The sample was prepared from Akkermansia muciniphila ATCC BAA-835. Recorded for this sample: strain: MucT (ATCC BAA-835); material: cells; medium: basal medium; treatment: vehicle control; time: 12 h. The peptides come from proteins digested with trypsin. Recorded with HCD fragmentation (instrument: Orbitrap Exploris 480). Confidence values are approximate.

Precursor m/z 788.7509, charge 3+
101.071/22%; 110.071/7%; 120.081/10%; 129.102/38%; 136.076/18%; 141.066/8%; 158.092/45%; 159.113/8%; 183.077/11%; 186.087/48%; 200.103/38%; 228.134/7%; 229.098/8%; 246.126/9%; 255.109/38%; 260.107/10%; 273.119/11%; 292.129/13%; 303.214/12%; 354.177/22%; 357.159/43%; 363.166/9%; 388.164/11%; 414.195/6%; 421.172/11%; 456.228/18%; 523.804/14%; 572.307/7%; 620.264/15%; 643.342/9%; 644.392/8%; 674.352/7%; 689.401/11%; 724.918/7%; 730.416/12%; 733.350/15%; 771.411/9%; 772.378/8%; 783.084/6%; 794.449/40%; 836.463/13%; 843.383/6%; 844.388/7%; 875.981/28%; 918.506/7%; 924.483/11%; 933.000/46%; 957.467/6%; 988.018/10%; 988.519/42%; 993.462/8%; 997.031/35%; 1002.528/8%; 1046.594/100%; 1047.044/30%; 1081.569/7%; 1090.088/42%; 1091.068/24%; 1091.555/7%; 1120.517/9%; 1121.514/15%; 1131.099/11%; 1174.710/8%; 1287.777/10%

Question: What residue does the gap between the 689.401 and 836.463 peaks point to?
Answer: gap=147.062; residue=phenylalanine (F); residue mass=147.068

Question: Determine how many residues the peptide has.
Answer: Peptide length = 22 residues.

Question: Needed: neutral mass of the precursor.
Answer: With 1.00728 as the proton mass, (m/z − 1.00728) × 3 = 2363.231 Da.

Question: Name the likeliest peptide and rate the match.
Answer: NASVQNYGAGDLKPLFSAIDRK [very strong]

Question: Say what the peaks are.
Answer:
  101.071 immonium Q
  120.081 immonium F
  129.102 y1-H2O+
  136.076 immonium Y
  158.092 a2+
  186.087 b2+
  228.134 internal VQ
  255.109 b3-H2O+
  273.119 b3+
  292.129 internal YGA
  303.214 y2+
  354.177 b4-H2O+
  523.804 y9++
  644.392 y11++
  689.401 y6+
  730.416 y13++
  783.084 precursor-NH3+++
  794.449 y15++
  836.463 y7+
  875.981 y16++
  924.483 y17-NH3++
  933.000 y17++
  988.018 y18-H2O++
  988.519 y18-NH3++
  997.031 y18++
  1046.594 y9+
  1081.569 y20-NH3++
  1090.088 y20++
  1174.710 y10+
  1287.777 y11+

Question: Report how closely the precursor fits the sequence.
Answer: The error is +3.2 ppm, given a calculated m/z of 788.7484.